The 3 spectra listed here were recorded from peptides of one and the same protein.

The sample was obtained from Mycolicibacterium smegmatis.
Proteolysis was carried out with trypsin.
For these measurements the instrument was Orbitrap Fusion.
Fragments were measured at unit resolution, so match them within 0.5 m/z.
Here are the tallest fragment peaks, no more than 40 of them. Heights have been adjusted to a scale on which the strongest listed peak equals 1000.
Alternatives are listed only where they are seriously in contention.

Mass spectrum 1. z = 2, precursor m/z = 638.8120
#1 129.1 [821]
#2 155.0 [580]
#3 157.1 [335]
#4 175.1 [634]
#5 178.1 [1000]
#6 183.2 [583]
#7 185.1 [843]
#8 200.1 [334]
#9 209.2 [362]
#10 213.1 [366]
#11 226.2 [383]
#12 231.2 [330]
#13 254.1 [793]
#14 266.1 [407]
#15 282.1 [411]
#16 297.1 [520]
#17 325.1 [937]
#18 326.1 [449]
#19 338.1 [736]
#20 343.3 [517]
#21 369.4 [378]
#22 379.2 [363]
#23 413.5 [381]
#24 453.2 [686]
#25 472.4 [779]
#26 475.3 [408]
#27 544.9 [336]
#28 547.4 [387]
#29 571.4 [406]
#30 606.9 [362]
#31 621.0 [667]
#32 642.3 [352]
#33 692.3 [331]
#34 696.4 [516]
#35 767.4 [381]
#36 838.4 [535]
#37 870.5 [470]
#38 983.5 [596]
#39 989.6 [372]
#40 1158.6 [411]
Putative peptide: IDPIAAGGEDYR
Confidence in the match: 0.99
Not ruled out: none
Labelled peaks: y1-H2O at 157.1, y1 at 175.1, y2 at 338.1, y3 at 453.2, y6 at 696.4, y7 at 767.4, y8 at 838.4

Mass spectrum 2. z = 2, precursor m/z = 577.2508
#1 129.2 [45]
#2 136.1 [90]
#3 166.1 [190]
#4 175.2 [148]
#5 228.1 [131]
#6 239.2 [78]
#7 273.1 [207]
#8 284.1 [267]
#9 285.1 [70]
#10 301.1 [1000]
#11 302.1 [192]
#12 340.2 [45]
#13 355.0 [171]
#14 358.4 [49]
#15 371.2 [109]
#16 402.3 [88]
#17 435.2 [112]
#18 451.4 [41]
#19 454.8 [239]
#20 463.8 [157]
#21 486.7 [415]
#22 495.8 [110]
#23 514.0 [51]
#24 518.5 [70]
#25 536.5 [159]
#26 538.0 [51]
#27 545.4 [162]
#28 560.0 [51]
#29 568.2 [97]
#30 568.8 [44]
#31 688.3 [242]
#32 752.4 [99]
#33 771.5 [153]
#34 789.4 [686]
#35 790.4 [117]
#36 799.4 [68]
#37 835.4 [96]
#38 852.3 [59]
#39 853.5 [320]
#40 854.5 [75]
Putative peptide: YHTSDDIM(+15.99)R
Confidence in the match: 0.99
Not ruled out: none
Labelled peaks: y1 at 175.2, a2 at 273.1, b2-NH3 at 284.1, b2 at 301.1, b3 at 402.3, y3 at 435.2, y8-H2O^2 at 486.7, y8^2 at 495.8, parent-H2O^2 at 568.2, y6 at 752.4, y7-H2O at 835.4, y7 at 853.5, y7 13C at 854.5

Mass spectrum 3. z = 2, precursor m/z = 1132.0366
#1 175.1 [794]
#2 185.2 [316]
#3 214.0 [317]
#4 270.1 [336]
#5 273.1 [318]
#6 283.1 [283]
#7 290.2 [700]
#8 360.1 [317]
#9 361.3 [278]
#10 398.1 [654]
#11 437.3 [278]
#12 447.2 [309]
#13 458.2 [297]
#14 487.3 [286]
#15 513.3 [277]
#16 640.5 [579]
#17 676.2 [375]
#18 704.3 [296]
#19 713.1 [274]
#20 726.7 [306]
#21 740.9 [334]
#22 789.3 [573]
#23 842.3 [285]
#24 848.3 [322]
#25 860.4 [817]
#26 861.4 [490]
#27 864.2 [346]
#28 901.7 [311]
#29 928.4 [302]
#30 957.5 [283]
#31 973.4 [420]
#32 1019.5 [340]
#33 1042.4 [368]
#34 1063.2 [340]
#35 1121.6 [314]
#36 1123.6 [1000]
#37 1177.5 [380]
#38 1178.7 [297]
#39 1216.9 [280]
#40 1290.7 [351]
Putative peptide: MEHYDLAIIGTGSGNSIVDDR
Confidence in the match: 0.99
Not ruled out: none
Labelled peaks: y1 at 175.1, y2 at 290.2, b3 at 398.1, b5 at 676.2, y6 at 704.3, b6 at 789.3, b7-H2O at 842.3, b7 at 860.4, b7 13C at 861.4, b8 at 973.4, y10 at 1019.5, y12 at 1177.5, y13 at 1290.7

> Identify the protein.
Pyridine nucleotide-disulfide oxidoreductase dimerization region (gorA, I7G0D4).

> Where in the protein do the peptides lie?
MEHYDLAIIGTGSGNSIVDDR (1-21), IDPIAAGGEDYR (88-99), YHTSDDIMR (159-167).

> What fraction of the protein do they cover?
In residues: 42 of 461, or 9%.